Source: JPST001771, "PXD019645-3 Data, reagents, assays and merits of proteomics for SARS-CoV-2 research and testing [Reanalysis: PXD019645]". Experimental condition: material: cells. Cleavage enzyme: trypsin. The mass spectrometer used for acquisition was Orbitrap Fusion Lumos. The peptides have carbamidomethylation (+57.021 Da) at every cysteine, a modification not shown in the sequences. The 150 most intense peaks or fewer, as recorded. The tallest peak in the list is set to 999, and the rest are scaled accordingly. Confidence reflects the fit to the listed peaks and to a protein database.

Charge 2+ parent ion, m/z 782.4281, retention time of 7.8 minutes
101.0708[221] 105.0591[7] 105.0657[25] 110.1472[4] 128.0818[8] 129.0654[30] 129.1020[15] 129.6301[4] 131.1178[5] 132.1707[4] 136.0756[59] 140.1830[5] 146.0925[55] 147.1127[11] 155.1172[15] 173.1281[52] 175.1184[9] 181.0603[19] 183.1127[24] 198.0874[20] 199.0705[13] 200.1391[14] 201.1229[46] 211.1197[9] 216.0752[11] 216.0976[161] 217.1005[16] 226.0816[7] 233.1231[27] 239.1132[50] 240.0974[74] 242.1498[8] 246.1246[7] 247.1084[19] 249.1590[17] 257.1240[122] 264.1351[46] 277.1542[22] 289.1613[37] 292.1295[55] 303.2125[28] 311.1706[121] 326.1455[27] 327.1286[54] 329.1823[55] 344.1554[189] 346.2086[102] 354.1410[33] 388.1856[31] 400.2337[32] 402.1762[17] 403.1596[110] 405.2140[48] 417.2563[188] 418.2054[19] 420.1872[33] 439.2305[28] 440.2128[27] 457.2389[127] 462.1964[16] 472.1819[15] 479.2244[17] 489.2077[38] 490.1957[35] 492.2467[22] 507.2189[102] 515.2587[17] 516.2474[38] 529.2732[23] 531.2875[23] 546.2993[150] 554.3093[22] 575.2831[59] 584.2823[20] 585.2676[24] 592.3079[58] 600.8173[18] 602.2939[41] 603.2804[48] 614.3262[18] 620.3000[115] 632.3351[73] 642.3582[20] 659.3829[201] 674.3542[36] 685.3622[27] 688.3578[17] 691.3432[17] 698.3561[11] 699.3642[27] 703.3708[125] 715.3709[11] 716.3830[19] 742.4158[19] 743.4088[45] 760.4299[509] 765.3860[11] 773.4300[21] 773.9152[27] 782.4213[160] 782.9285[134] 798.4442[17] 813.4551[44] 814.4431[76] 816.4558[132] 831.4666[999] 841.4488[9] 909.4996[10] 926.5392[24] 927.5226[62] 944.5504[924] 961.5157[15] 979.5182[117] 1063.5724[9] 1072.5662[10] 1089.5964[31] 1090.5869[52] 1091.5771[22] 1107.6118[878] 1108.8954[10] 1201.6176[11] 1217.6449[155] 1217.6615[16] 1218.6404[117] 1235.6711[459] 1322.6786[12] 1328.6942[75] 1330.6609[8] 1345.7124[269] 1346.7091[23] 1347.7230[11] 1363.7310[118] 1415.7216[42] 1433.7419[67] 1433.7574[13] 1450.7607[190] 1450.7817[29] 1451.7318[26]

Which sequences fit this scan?
ISQQYLATLENRK (confident)

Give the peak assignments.
101.0708 → imm(Q)
129.1020 → y1-H2O+
136.0756 → imm(Y)
147.1127 → y1+
173.1281 → a2+
183.1127 → b2-H2O+
198.0874 → internal-SQ-H2O
201.1229 → b2+
216.0976 → internal-SQ
217.1005 → internal-SQ isotope
249.1590 → internal-YL-CO
257.1240 → internal-QQ
264.1351 → internal-QY-CO
277.1542 → internal-YL
292.1295 → internal-QY
303.2125 → y2+
311.1706 → b3-H2O+
326.1455 → internal-SQQ-H2O
329.1823 → b3+
344.1554 → internal-SQQ
400.2337 → y3-NH3+
405.2140 → internal-QYL
417.2563 → y3+
420.1872 → internal-QQY
439.2305 → b4-H2O+
440.2128 → b4-NH3+
457.2389 → b4+
507.2189 → internal-SQQY
529.2732 → y4-NH3+
546.2993 → y4+
554.3093 → y9++
592.3079 → a5+
602.2939 → b5-H2O+
603.2804 → b5-NH3+
620.3000 → b5+
642.3582 → y5-NH3+
659.3829 → y5+
715.3709 → b6-H2O+
742.4158 → y6-H2O+
743.4088 → y6-NH3+
760.4299 → y6+
773.9152 → precursor-NH3++
782.4213 → precursor++
782.9285 → precursor++ isotope
813.4551 → y7-H2O+
814.4431 → y7-NH3+
831.4666 → y7+
926.5392 → y8-H2O+
927.5226 → y8-NH3+
944.5504 → y8+
1089.5964 → y9-H2O+
1090.5869 → y9-NH3+
1107.6118 → y9+
1217.6615 → y10-H2O+
1235.6711 → y10+
1345.7124 → y11-H2O+
1346.7091 → y11-H2O+ isotope
1347.7230 → y11-H2O+ 2nd isotope
1363.7310 → y11+
1433.7419 → y12-NH3+
1450.7607 → y12+

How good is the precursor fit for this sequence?
Compared with the calculated m/z (782.4281), the error amounts to 0.0 ppm.

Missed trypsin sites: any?
Yes; the enzyme missed 1, after R12.